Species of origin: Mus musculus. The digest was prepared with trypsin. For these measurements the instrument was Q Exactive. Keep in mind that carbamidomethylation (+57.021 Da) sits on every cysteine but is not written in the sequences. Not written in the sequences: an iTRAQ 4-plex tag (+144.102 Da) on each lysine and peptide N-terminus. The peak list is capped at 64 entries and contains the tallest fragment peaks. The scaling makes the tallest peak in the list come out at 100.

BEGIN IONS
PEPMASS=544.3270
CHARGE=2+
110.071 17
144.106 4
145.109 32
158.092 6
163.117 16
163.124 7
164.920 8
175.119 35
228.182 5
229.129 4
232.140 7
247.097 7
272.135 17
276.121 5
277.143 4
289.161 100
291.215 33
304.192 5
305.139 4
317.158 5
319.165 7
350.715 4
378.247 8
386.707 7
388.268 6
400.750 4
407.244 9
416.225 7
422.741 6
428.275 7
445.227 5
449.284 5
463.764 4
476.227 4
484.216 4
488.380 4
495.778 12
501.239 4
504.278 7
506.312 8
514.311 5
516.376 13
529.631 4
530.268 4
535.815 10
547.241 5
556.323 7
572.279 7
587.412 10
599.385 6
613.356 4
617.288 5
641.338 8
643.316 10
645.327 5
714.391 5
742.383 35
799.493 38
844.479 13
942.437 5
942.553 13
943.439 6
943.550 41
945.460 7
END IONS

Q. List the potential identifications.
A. VKAPDNR
Estimated probability: 99%
Not ruled out: none

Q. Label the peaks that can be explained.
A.
145.109 cleaved tag
158.092 y1-NH3
175.119 y1
272.135 y2-NH3
289.161 y2
422.741 y6++
484.216 y4-NH3
488.380 a2
501.239 y4
516.376 b2
535.815 parent-NH3++
556.323 internal KAPD
572.279 y5
587.412 b3
799.493 b5
844.479 y6

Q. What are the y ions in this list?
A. y1, y2, y4, y5 and y6.

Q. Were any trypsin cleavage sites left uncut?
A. n = 1; after K2.

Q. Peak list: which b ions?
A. b2, b3 and b5.